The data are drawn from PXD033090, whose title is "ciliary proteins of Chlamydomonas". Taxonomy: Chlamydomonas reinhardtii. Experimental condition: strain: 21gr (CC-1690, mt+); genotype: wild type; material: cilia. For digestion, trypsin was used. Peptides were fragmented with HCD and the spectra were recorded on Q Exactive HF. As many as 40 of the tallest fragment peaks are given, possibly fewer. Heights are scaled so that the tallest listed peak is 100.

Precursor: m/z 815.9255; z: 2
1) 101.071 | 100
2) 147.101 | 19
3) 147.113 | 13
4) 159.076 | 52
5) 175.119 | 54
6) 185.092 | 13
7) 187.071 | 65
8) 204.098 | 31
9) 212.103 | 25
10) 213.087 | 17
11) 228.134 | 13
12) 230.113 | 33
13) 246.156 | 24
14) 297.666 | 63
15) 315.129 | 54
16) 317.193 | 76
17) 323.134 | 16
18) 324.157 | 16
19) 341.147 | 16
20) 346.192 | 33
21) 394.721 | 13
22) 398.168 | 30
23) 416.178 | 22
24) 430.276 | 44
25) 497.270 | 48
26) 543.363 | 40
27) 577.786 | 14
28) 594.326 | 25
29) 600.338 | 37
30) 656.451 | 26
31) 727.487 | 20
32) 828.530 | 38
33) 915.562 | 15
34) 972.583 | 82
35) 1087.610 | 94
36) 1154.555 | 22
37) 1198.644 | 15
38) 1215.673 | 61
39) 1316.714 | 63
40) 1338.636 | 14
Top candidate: DAQTQDGSTALLIAAR (confidence 99%)
Modifications: none; Calculated monoisotopic mass: 1629.8322 Da; Precursor mass error: +2.6 ppm; Intensity explained: 71%; Cleavages seen: 14 of 15; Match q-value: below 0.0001; Source protein: Heterokaryon incompatibility domain-containing protein (CHLRE_05g245500v5, A0A2K3DS71); Neutral mass: 1629.836 Da
Peaks accounted for:
101.071 imm Q
159.076 a(2)
175.119 y(1)
187.071 b(2)
212.103 internal-QT-H2O
230.113 internal-QT
246.156 y(2)
315.129 b(3)
317.193 y(3)
398.168 b(4)-H2O
416.178 b(4)
430.276 y(4)
543.363 y(5)
656.451 y(6)
727.487 y(7)
828.530 y(8)
915.562 y(9)
972.583 y(10)
1087.610 y(11)
1198.644 y(12)-NH3
1215.673 y(12)
1316.714 y(13)